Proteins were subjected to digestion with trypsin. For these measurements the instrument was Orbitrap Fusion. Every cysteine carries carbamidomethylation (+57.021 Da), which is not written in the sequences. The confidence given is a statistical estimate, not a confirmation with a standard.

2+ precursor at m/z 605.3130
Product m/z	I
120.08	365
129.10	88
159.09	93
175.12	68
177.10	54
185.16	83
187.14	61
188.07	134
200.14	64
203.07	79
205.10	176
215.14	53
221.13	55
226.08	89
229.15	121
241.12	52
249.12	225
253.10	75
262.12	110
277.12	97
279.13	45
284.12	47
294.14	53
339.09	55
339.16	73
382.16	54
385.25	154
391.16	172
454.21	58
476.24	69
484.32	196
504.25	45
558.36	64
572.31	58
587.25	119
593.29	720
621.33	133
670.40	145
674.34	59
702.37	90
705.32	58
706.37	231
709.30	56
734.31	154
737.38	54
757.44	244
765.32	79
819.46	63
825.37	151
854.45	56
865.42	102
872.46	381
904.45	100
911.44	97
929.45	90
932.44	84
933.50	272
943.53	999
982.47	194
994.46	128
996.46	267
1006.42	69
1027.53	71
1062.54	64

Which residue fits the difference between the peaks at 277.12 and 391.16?
The gap equals 114.04 and corresponds to asparagine (N), which has a residue mass of 114.04.

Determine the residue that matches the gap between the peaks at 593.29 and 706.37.
Observed difference: 113.08. Matching residue: leucine or isoleucine (L/I). Residue mass: 113.08.

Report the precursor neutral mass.
1208.611 Da, which is the difference m/z − 1.00728 multiplied by 2.

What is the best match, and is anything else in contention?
{"FENLLPGEYK": 0.98}

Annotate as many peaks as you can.
- y5, 593.29
- y6, 706.37
- y7, 819.46
- y8, 933.50
- y9, 1062.54
- b2, 277.12
- b3, 391.16
- b4, 504.25
- y1-H2O, 129.10
- a2, 249.12
- internal PGE, 284.12
- Imm-F, 120.08

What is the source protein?
Collagen-binding protein (APY09_01955, A0A0V8RYL5), residues 1987 to 1996 (not unique: other genes encoding it, 3).

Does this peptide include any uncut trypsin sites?
Missed sites: 0.